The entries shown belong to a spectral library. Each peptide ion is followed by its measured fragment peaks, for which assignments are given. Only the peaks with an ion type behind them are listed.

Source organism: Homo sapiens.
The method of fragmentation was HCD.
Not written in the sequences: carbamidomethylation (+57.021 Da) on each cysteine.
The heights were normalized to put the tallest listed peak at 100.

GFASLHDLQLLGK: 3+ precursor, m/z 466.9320
101.072	7	Q immonium
110.072	26	H immonium
120.081	100	F immonium
129.103	20	y1-H2O
130.087	13	y1-NH3
147.113	19	y1
173.129	9	int(SL-CO)
177.103	92	a2
186.125	5	y2-H2O
201.124	3	int(SL)
204.135	24	y2
205.098	18	b2
251.151	3	int(LH)
253.094	3	int(HD)
276.135	1	b3
317.219	9	y3
338.183	3	int(SLH)
357.178	3	int(DLQ)
409.222	3	int(ASLH)
430.303	5	y4
462.270	26	y8²⁺
494.236	3	int(HDLQ)
518.812	8	y9²⁺
562.329	11	y10²⁺
588.844	5	y11-H2O²⁺
597.848	35	y11²⁺
671.447	5	y6
786.475	14	y7
923.536	12	y8
Confidence in the match: 0.99

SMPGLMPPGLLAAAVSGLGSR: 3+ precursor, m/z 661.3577
104.053	16	M immonium
175.119	29	y1
191.085	26	a2
219.080	11	b2
268.166	28	int(PGL)
319.172	14	y3
365.219	14	int(PPGL)
399.206	21	int(MPGL)
468.228	10	b5-H2O
478.303	13	int(PPGLL)
489.279	62	y5
549.339	13	int(PPGLLA)
576.311	100	y6
675.379	62	y7
683.398	65	y15²⁺
746.416	57	y8
817.453	44	y9
888.491	39	y10
981.492	12	b10
1001.580	9	y11
Confidence in the match: 0.99

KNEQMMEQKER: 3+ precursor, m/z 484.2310
101.071	27	Q immonium
102.055	34	E immonium
104.053	84	M immonium
112.087	10	R-NH3 immonium
175.119	48	y1
226.118	14	b2-NH3
244.093	10	int(NE)
271.656	15	y4-H2O²⁺
272.148	19	y4-NH3²⁺
280.662	13	y4²⁺
304.161	24	y2
336.176	23	y5-H2O²⁺
372.148	12	int(NEQ)
410.702	12	y6²⁺
432.255	35	y3
478.555	100	precursor-NH3³⁺
500.246	27	b4
531.742	16	y8-NH3²⁺
560.315	51	y4
595.766	22	y9-H2O²⁺
604.771	24	y9²⁺
614.257	16	b5-NH3
631.288	46	b5
653.280	19	y10-NH3²⁺
661.792	59	y10²⁺
671.341	11	y5-H2O
689.357	60	y5
762.328	15	b6
820.397	37	y6
891.371	14	b7
951.437	18	y7
Confidence in the match: 0.99

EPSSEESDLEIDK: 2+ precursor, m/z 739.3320
102.055	37	a1
129.102	59	y1-H2O
130.087	21	y1-NH3
147.077	57	int(SS-CO)
147.113	44	y1
157.061	28	int(SS-H2O)
175.072	23	int(SS)
185.092	12	int(PS)
189.087	15	int(SE-CO)
199.072	55	int(SE-H2O)
199.108	28	a2
201.123	10	int(DL-CO)
209.092	100	b2-H2O
215.139	9	int(LE-CO)
217.082	28	int(SE)
227.103	9	b2
229.119	14	int(DL)
241.082	16	int(EE-H2O)
243.134	19	int(LE)
244.129	12	y2-H2O
259.093	18	int(EE)
262.140	92	y2
286.104	25	int(SSE-H2O)
296.124	24	b3-H2O
304.114	10	int(SSE)
316.151	14	int(SDL)
328.115	13	int(SEE-H2O)
332.109	10	int(ESD)
346.125	13	int(SEE)
358.162	15	int(DLE)
375.224	61	y3
383.157	16	b4-H2O
445.194	31	int(ESDL)
486.255	11	y4-H2O
504.267	32	y4
617.352	38	y5
732.380	20	y6
819.412	52	y7
930.443	16	y8-H2O
948.453	50	y8
1059.484	13	y9-H2O
1077.498	16	y9
1164.528	16	y10
1251.564	15	y11
Confidence in the match: 0.99